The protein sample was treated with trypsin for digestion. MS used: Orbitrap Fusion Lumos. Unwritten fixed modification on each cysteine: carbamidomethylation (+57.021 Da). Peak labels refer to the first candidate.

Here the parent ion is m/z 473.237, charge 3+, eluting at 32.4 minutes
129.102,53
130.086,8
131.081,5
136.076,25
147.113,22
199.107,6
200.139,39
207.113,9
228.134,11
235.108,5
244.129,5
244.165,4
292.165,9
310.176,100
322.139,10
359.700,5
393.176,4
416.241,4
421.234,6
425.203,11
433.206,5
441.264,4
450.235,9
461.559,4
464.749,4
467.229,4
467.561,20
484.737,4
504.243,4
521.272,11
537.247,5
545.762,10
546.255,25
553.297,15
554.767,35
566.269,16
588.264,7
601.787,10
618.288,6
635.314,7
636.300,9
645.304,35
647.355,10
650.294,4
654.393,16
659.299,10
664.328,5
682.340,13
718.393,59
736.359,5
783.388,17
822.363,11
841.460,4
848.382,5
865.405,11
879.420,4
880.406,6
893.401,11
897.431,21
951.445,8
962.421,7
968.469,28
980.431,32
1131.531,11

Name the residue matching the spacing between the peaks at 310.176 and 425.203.
The observed gap, 115.027, agrees with the residue mass of aspartate (D), 115.027.

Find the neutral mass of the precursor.
Neutral mass = 3 × (m/z − 1.00728) = 1416.689 Da.

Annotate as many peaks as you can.
147.113 = y1 +K, 310.176 = y2 +Y, 425.203 = y3 +D, 553.297 = y4 +K, 682.340 = y5 +E, 783.388 = y6 +T, 897.431 = y7 +N, 968.469 = y8 +A, 484.737 = y8^2, 1131.531 = y9 +Y, 566.269 = y9^2, 601.787 = y10^2 +A, 645.304 = y11^2 +S, 450.235 = b4, 521.272 = b5 +A, 635.314 = b6 +N, 736.359 = b7 +T, 865.405 = b8 +E, 433.206 = b8^2, 554.767 = b10^2 +KD, 636.300 = b11^2 +Y, 129.102 = y1-H2O, 130.086 = y1-NH3, 292.165 = y2-H2O, 664.328 = y5-H2O, 879.420 = y7-H2O, 880.406 = y7-NH3, 951.445 = y8-NH3, 199.107 = b2-NH3, 504.243 = b5-NH3, 618.288 = b6-NH3, 848.382 = b8-NH3, 545.762 = b10-H2O^2, 546.255 = b10-NH3^2, 467.229 = p-H2O^3, 467.561 = p-NH3^3, 207.113 = internal-AY-CO, 235.108 = internal-AY, 244.129 = internal-KD, 322.139 = internal-SAY, 393.176 = internal-SAYA, 136.076 = imm(Y)

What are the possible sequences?
KSAYANTEKDYK
Chance of being right: 0.99
Runners-up: none in contention

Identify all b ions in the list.
b4, b5, b6, b7, b8, b10 and b11.

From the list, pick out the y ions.
y1, y2, y3, y4, y5, y6, y7, y8, y9, y10 and y11.

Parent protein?
Structural maintenance of chromosomes protein 2 (SMC2, P38989), residues 351 to 362.